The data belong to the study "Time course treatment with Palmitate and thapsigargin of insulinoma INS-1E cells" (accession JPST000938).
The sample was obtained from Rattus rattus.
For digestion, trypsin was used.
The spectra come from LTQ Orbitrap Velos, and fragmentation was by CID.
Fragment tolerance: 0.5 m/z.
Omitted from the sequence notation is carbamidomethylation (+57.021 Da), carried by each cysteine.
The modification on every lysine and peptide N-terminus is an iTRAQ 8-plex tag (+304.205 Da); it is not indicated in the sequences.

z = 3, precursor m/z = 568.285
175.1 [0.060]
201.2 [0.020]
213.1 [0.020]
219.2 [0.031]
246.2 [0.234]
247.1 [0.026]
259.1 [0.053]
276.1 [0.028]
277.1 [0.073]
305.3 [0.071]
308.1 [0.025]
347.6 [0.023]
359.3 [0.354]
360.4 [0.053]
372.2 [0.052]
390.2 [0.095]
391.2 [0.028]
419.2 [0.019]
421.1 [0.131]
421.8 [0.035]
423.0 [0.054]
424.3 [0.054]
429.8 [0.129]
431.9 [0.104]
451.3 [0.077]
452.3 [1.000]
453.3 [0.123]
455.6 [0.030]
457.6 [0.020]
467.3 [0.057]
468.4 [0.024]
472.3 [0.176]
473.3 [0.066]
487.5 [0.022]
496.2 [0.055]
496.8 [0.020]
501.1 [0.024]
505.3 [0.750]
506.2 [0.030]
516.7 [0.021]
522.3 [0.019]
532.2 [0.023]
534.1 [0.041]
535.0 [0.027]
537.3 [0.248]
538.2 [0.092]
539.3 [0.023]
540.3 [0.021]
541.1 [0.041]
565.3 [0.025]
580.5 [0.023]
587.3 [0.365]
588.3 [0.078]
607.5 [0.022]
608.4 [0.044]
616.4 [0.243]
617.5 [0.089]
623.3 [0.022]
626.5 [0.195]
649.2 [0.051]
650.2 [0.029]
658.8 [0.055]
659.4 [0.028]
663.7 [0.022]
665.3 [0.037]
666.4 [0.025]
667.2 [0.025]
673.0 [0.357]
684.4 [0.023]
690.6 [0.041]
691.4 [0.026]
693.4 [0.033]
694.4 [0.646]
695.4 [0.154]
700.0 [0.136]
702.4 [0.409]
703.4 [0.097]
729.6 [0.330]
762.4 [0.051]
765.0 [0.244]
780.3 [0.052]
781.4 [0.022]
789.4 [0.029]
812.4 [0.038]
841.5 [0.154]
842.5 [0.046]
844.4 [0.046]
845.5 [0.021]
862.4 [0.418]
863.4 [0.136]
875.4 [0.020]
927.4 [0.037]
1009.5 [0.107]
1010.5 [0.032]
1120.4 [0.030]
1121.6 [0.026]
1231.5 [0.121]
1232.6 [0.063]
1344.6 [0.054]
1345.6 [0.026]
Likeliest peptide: FLEM[Oxidation]CDDLLAR
Posterior probability: 99%
Modifications: oxidation on M4 | Bond coverage: 10 of 10 | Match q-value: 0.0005 | Residues the ladder does not order: none
Peak assignments:
- y1, 175.1
- y2, 246.2
- y3, 359.3
- y3 isotope, 360.4
- a1, 424.3
- y7++, 431.9
- b1, 452.3
- b1 isotope, 453.3
- y4, 472.3
- y4 isotope, 473.3
- y8++, 505.3
- a2, 537.3
- b2, 565.3
- y5, 587.3
- y5 isotope, 588.3
- b7++, 616.4
- y10++, 626.5
- b8++, 673.0
- y6-H2O, 684.4
- b3, 694.4
- b3 isotope, 695.4
- y6, 702.4
- y6 isotope, 703.4
- b9++, 729.6
- b10++, 765.0
- b4, 841.5
- b4 isotope, 842.5
- y7, 862.4
- y7 isotope, 863.4
- y8, 1009.5
- y8 isotope, 1010.5
- b7, 1231.5
- b7 isotope, 1232.6
- b8, 1344.6
- b8 isotope, 1345.6